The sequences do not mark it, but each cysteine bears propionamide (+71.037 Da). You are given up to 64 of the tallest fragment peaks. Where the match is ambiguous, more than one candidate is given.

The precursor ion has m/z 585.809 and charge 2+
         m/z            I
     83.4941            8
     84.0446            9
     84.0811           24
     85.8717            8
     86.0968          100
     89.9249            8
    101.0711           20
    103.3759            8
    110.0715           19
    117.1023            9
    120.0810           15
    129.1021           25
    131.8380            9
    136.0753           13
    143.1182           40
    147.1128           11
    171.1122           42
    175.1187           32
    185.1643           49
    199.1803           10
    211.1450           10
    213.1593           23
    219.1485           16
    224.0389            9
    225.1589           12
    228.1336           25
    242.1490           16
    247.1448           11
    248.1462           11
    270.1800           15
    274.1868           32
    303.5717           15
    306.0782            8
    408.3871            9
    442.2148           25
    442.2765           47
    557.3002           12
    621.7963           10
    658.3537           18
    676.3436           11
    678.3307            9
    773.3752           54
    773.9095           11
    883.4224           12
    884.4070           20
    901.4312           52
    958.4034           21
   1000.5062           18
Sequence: GLVQDTN(deam)GPLR
Probability: 0.98
PTMs: deamidation on N7; Elemental formula: C49H83N15O18; Calculated mass: 1169.6041 Da; Intensity explained: 63%; From protein: Solute carrier family 9 (Sodium/hydrogen exchanger), member 3 regulator 2 (SLC9A3R2, Q2YDP5); Location: 24-34; Organism: Bos taurus; Observed mass: 1169.603 Da; Residues whose order the peaks leave open: G1-L2, G8-P9
Ion assignments: y1 at 175.1187 | y4 at 442.2765 | y5 at 557.3002 | y6 at 658.3537 | y7 at 773.3752 | y8 at 901.4312 | y9 at 1000.5062 | b2 at 171.1122 | b3 at 270.1800 | b9 at 883.4224 | y8-17 at 884.4070 | y8-18^2+ at 442.2148 | a2 at 143.1182 | int(LV-28) at 185.1643 | int(PL) at 211.1450 | int(LV) at 213.1593 | int(VQ) at 228.1336 | imm Q-17 at 84.0446 | imm L/I at 86.0968 | imm Q at 101.0711

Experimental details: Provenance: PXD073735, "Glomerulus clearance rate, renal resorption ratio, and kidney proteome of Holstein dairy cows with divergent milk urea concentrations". Sample: Bos taurus. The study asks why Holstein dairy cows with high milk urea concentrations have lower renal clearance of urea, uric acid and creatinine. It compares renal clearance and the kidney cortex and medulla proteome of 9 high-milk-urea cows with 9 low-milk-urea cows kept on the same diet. The sample: strain: German Holstein; material: kidney cortex and medulla; medium: total mixed ration, 15% crude protein. Protease used: trypsin. The mass spectrometer was Q Exactive HF.